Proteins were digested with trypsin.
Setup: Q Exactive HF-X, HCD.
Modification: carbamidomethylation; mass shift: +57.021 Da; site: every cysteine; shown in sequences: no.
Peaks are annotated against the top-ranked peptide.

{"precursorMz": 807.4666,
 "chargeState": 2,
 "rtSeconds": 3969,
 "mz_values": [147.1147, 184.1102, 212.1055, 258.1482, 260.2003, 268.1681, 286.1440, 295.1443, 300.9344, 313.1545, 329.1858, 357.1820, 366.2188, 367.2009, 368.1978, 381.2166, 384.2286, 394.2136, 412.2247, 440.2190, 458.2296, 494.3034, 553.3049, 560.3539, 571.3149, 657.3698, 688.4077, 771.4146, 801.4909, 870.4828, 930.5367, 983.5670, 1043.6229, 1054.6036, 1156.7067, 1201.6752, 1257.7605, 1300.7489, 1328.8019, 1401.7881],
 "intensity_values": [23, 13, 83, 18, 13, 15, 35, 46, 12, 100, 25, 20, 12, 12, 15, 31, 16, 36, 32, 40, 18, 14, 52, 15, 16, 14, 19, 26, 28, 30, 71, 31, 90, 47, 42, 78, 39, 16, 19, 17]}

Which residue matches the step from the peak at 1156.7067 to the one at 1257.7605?
Observed difference: 101.0538. Matching residue: threonine (T). Residue mass: 101.0477.

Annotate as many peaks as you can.
147.1147 -> y1, 260.2003 -> y2, 560.3539 -> y5, 688.4077 -> y6, 801.4909 -> y7, 930.5367 -> y8, 1043.6229 -> y9, 1156.7067 -> y10, 1257.7605 -> y11, 1328.8019 -> y12, 286.1440 -> b3, 357.1820 -> b4, 458.2296 -> b5, 571.3149 -> b6, 440.2190 -> b5-H2O, 553.3049 -> b6-H2O, 258.1482 -> a3, 329.1858 -> a4

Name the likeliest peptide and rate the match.
N[+0.9840]GIATLIELQNSVIK
Est. probability: 98%

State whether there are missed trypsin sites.
The peptide contains none.